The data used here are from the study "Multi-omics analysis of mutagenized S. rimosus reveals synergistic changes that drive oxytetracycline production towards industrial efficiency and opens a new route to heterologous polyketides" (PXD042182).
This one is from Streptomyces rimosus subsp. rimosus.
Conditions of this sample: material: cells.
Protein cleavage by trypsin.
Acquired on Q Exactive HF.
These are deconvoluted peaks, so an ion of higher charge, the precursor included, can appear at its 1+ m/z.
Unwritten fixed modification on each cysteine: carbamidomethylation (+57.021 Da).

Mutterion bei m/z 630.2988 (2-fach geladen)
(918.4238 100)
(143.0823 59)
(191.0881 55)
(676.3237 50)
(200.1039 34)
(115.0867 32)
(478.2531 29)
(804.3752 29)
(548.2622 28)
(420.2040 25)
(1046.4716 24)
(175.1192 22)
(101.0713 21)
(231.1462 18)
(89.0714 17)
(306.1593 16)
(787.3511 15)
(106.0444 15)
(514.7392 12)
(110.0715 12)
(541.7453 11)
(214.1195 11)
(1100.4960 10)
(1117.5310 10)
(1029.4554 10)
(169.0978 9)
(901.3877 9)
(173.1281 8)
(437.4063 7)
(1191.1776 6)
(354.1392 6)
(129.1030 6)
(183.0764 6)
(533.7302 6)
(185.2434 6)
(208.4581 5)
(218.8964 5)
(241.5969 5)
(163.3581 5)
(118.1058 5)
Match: AAAQNQQQNMR [very strong, 99%]
Modifications: none; Elemental formula: C48H82N20O18S; Intensity explained: 66%; Bond coverage: 9 of 10; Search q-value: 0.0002; Protein match: Cell wall synthesis protein Wag31 (SRIMR7_30660, A0ABY3ZAR3); Measured neutral mass: 1258.583 Da
Assignments: y7 (918.4238) | b2 (143.0823) | y5 (676.3237) | int(AQ) (200.1039) | a2 (115.0867) | y6 (804.3752) | y4 (548.2622) | y3 (420.2040) | y8 (1046.4716) | y1 (175.1192) | Q immonium (101.0713) | y2 (306.1593) | y6-NH3 (787.3511) | b3 (214.1195) | y9-NH3 (1100.4960) | y9 (1117.5310) | y8-NH3 (1029.4554) | y7-NH3 (901.3877)